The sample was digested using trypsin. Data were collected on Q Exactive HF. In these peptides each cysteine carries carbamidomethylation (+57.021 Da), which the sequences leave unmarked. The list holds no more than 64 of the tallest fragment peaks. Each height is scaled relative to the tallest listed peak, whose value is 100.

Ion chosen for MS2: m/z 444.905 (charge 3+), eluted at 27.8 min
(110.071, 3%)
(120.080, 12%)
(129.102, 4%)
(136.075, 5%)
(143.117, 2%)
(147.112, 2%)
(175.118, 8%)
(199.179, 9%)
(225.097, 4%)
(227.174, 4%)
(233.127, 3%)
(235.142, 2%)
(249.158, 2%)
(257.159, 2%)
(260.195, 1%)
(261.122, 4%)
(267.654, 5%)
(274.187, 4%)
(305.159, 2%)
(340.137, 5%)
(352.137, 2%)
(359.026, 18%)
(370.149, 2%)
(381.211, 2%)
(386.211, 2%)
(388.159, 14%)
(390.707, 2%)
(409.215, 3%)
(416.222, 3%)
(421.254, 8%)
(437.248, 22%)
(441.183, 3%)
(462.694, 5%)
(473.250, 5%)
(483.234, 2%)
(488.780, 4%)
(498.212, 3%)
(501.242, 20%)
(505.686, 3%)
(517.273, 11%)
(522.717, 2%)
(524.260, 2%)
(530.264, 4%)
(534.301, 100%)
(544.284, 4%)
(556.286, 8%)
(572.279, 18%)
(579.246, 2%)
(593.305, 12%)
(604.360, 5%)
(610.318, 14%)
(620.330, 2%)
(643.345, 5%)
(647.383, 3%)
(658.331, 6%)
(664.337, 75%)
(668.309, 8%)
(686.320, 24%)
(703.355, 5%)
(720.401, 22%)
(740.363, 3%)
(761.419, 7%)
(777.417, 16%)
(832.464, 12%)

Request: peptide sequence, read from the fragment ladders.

The uncharged mass of the precursor at m/z 444.905 (3+) is 1331.693 Da.

Reading from the C-terminal end, the y series starts at water plus a proton (19.018):
y1 175.118: +156.100 = R
y2 274.187: +99.069 = V
y3 437.248: +163.061 = Y
y4 534.301: +97.053 = P
y5 647.383: +113.082 = L/I
y6 761.419: +114.036 = N
y7 832.464: +71.045 = A
MH+ exceeds the last y ion by 500.24, corresponding to a gap, left open

b ladder as read from the N-terminus, with a proton (1.007) as the base:
b2 225.097: +224.090 = a gap that could be H + S
b3 388.159: +163.062 = Y
b4 501.242: +113.083 = L/I
b5 572.279: +71.037 = A
b6 686.320: +114.041 = N

These steps get as far as [gap 224.090]YLANLPYVR, leaving the gaps open. L is written for L/I.

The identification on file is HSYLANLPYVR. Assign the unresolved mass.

224.090 = HS (calculated 224.091)
Total: 1331.699 Da calculated, 1331.693 Da from the precursor.

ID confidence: confident
Fragment matches:
y1 175.118
y2 274.187
y3 437.248
y4 534.301
y4²⁺ 267.654
y5 647.383
y6 761.419
y7 832.464
b2 225.097
b3 388.159
b4 501.242
b5 572.279
b6 686.320
b9²⁺ 530.264
y2-NH3 257.159
y4-NH3 517.273
b3-H2O 370.149
b4-H2O 483.234
b6-H2O 668.309
a4 473.250
a5 544.284
a6 658.331
internal PY-CO 233.127
internal PY 261.122
imm. H 110.071
imm. Y 136.075